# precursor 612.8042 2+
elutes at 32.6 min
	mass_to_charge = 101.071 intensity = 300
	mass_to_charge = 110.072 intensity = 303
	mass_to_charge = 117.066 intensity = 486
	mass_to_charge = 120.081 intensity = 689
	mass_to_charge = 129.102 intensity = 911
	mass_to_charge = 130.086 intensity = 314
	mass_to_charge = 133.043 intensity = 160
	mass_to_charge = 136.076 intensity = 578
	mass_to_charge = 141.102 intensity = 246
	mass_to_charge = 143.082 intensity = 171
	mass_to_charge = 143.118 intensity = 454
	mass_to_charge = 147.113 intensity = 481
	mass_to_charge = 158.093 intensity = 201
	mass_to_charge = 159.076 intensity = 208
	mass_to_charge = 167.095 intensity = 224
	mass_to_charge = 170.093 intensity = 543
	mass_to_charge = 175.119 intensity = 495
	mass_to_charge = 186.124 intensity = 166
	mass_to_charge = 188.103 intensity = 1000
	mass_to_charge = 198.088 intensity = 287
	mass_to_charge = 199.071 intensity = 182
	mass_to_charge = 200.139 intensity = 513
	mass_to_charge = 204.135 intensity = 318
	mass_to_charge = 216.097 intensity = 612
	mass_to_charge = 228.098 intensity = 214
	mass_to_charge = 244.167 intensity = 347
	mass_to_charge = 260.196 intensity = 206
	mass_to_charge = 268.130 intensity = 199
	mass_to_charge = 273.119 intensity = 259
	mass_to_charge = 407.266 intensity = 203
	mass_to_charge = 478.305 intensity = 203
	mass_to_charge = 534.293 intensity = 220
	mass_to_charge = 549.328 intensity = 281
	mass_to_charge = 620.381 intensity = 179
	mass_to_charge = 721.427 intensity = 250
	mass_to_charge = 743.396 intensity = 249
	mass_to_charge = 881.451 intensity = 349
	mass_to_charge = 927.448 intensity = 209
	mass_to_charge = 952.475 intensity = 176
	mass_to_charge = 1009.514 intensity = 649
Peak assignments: a1 (117.066), immonium F (120.081), y1-H2O (129.102), y1-NH3 (130.086), immonium C(cam) (133.043), int(AA) (143.082), y1 (147.113), a2 (188.103), b2-H2O (198.088), b2 (216.097), y2 (260.196), b3 (273.119), y3 (407.266), y4 (478.305), y6 (620.381), y7 (721.427), y8 (881.451), y9 (952.475), y10 (1009.514)
Peptide call: (+57.02)-SAGAC(+57.02)TAAAFLK - low
Measured neutral mass: 1223.594 Da

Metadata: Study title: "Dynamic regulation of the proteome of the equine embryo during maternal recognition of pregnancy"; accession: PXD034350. Sample species: Equus caballus. Sample conditions: material: embryo (conceptus). Protein digestion was performed with trypsin. Tandem mass spectra were obtained on Q Exactive HF by means of HCD fragmentation.